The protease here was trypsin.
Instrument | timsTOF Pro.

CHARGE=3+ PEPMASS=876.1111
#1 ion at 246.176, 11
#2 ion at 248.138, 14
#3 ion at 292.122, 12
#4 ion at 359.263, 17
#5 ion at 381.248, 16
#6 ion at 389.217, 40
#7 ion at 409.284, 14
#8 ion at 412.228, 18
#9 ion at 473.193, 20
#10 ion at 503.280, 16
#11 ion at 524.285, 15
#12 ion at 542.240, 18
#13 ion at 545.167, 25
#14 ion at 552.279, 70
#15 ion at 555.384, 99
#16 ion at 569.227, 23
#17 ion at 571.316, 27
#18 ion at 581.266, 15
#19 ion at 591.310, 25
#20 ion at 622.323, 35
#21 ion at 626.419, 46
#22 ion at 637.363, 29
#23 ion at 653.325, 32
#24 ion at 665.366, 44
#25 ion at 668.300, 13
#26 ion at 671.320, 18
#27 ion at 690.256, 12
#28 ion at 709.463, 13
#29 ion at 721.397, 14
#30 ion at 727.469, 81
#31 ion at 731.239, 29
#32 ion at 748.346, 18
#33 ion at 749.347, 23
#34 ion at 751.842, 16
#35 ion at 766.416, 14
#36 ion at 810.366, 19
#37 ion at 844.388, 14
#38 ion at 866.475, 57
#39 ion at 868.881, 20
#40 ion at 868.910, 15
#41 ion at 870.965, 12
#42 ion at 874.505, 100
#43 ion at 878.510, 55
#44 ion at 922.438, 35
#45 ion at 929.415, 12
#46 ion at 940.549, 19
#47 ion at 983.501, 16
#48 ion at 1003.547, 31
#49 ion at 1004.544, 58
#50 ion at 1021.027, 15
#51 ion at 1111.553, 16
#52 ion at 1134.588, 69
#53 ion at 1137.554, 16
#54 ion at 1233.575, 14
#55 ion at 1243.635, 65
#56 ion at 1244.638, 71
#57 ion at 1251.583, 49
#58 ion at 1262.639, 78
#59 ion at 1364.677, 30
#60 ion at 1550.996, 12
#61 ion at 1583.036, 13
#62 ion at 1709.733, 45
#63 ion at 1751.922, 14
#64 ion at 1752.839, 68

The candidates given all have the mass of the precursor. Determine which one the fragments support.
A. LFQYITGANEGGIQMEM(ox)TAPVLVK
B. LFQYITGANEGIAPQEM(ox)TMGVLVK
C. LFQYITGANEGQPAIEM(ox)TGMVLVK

Selected: A, LFQYITGANEGGIQMEM(ox)TAPVLVK. Totals of matched b and y ions: 17 for A, 7 for B and 7 for C.

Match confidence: secure
Fragment annotation: y(8) = 874.51, y(5) = 555.38, y(7) = 727.47, y(11) = 1262.64, y(11)-H2O = 1244.64, b(4) = 552.28, y(10) = 1134.59, b(16) = 1752.84, b(12) = 1251.58, y(6) = 626.42, b(5) = 665.37, b(3) = 389.22, y(18)-NH3²⁺ = 922.44, y(9) = 1003.55, b(13) = 1364.68, y(3) = 359.26, b(10) = 1137.55, int APVL = 381.25, a(4) = 524.29, b(12)-H2O = 1233.58, b(6) = 766.42, y(7)-H2O = 709.46, y(2) = 246.18